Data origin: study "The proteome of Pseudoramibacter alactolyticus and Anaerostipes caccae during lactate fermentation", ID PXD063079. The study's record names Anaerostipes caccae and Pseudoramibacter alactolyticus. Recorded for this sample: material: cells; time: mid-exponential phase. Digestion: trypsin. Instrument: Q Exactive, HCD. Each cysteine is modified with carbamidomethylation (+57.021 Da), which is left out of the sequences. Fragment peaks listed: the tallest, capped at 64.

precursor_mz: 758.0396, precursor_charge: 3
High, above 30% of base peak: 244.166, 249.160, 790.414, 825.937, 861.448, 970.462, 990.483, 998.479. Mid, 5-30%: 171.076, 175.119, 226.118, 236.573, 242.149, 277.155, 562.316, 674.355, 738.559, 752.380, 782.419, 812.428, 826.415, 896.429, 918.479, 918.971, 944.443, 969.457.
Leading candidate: YICNAAGVNADKVNEYTNKK
Est. probability: 90%
PTMs: only the fixed ones
Theoretical neutral mass: 2271.0954 Da
Mass error: +0.7 ppm
Matched intensity: 50%
Bond coverage: 7 of 19
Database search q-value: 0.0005
Source protein: FAD dependent oxidoreductase (ANACAC_02731, B0MGL3)
Precursor neutral mass: 2271.097 Da
Residues the ladder does not order: Y1-I2, G7-D11, K12-N14, E15-K20
Fragment assignments: a2 at 249.16; b2 at 277.16; y9²⁺ at 562.32; prec-NH3³⁺ at 752.38; y6 at 782.42; y14²⁺ at 790.41; y15²⁺ at 825.94; y16²⁺ at 861.45; y17²⁺ at 918.48; y18²⁺ at 998.48